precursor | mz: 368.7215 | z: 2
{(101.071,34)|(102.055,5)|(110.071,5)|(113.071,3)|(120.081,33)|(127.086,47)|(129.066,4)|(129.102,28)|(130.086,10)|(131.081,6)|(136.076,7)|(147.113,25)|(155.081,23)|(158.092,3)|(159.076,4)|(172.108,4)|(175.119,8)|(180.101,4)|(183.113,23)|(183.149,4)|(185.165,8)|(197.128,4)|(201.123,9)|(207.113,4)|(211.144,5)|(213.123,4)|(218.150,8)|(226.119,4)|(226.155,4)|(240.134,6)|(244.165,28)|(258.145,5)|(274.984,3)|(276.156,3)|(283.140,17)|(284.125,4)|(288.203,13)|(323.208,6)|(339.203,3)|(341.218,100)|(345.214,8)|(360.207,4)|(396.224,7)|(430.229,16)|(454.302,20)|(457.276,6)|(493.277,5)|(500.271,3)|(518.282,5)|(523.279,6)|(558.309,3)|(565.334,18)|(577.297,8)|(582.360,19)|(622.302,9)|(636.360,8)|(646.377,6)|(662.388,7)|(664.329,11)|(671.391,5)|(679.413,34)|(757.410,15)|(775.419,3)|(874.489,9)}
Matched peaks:
y(1) +K: 147.113
y(2) +P: 244.165
y(3) +P: 341.218
y(4) +L: 454.302
y(5) +Q: 582.360
y(6) +P: 679.413
b(2) +GP: 155.081
b(3) +Q: 283.140
b(4) +L: 396.224
b(5) +P: 493.277
y(1)-H2O: 129.102
y(1)-NH3: 130.086
y(2)-H2O: 226.155
y(3)-H2O: 323.208
y(5)-NH3: 565.334
y(6)-NH3: 662.388
a(2): 127.086
p-NH3^2: 360.207
internal LP-CO: 183.149
internal LP: 211.144
internal PQ: 226.119
internal PQL: 339.203
imm(Q): 101.071
Match: GPQLPPK (95%)
Calculated mass: 735.4279 Da | Explained intensity: 60% | Bonds covered: 6 of 6 | Measured neutral mass: 735.428 Da

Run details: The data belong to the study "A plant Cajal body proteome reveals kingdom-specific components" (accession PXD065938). The sample comes from Nicotiana benthamiana. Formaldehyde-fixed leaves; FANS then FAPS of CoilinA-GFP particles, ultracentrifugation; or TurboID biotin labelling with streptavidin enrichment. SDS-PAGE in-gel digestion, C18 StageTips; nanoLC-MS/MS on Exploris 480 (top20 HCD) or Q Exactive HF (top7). Sample details: material: leaf nuclear fractions and isolated Cajal bodies; extract: fluorescence-activated sorted nuclei and particles, crosslink reversed; method: label-free, Orbitrap Exploris 480, top20 HCD; pooled peak list. The protease here was trypsin. These are deconvoluted peaks, so an ion of higher charge, the precursor included, can appear at its 1+ m/z.